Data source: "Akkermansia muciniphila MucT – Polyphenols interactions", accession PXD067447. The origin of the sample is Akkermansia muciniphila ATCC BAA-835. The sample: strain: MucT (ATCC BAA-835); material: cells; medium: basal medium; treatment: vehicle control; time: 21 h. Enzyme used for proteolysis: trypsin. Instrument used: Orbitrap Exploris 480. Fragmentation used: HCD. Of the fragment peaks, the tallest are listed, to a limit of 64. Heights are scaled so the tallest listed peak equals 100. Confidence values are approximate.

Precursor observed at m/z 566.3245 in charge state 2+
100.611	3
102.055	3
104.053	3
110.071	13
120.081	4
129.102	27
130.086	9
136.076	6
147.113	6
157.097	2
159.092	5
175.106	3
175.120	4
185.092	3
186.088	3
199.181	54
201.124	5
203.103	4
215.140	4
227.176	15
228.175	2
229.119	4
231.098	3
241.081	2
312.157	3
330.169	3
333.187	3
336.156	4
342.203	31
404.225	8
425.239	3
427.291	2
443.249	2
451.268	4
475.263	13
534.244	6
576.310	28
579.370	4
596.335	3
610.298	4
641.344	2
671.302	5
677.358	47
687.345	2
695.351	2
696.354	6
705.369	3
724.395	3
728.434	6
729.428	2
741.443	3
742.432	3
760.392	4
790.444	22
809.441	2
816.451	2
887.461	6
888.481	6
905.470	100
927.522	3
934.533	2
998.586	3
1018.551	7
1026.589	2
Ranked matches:
- LIDLTTAAASR	almost certain
PTMs: none
Formula: C48H86N14O17
Calculated monoisotopic mass: 1130.6295 Da
Cleavages seen: 9 of 10
Protein match: Probable endolytic peptidoglycan transglycosylase RlpA (rlpA, B2UQM0)
Species: Akkermansia muciniphila
Precursor neutral mass: 1130.634 Da
Peak assignments: 175.106 int TT-CO | 175.120 y1+ | 185.092 int TT-H2O | 199.181 a2+ | 201.124 int ID-CO | 203.103 int TT | 215.140 int LT | 227.176 b2+ | 229.119 int ID | 312.157 int DLT-H2O | 330.169 int DLT | 333.187 y3+ | 342.203 b3+ | 404.225 y4+ | 443.249 int IDLT | 475.263 y5+ | 576.310 y6+ | 677.358 y7+ | 790.444 y8+ | 887.461 y9-H2O+ | 905.470 y9+ | 1018.551 y10+